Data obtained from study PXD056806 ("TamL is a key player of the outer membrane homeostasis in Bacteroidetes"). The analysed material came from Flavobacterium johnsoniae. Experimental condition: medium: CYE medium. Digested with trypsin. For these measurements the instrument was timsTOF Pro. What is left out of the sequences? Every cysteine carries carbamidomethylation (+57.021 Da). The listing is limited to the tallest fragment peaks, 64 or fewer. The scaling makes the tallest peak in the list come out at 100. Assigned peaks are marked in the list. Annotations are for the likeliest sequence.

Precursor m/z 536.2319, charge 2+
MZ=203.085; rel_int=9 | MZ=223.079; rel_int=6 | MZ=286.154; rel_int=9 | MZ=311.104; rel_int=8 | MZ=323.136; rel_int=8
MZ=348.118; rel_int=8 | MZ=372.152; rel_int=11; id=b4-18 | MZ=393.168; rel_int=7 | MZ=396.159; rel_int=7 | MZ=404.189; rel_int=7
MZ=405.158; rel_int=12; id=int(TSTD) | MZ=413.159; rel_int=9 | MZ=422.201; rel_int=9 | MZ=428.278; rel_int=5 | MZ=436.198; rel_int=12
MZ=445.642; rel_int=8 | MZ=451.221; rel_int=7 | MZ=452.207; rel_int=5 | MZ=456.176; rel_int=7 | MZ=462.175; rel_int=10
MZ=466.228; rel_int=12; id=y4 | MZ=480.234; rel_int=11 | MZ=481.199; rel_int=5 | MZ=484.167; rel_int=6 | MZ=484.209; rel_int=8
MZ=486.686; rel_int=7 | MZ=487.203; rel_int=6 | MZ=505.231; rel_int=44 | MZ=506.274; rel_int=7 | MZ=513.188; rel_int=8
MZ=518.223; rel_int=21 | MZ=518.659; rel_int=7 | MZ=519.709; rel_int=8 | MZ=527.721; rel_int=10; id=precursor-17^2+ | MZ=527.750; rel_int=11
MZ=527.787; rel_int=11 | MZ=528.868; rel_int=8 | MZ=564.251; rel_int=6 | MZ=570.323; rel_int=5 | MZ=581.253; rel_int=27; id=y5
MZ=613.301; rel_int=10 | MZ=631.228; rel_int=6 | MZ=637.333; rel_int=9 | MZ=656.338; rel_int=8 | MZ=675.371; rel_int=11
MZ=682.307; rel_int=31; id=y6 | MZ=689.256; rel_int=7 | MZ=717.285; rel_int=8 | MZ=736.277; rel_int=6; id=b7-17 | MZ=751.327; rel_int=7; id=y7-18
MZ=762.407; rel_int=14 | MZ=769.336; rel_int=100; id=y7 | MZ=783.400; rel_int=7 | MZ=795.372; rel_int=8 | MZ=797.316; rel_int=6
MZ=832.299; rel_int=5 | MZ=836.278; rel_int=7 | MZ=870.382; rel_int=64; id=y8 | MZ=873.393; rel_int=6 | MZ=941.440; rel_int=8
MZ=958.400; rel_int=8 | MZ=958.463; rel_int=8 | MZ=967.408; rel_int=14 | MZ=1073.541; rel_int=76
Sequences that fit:
* NSTSTDFDGK, secure, 99%
Modifications: none | Formula: C43H66N12O20 | Theoretical neutral mass: 1070.4516 Da | Precursor error: -2.2 ppm | Intensity explained: 34% | Backbone bonds with an ion: 5 of 9 | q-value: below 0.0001 | Organism: Flavobacterium johnsoniae | Precursor neutral mass: 1070.449 Da | Order not shown by the fragments: N1-S2, F7-K10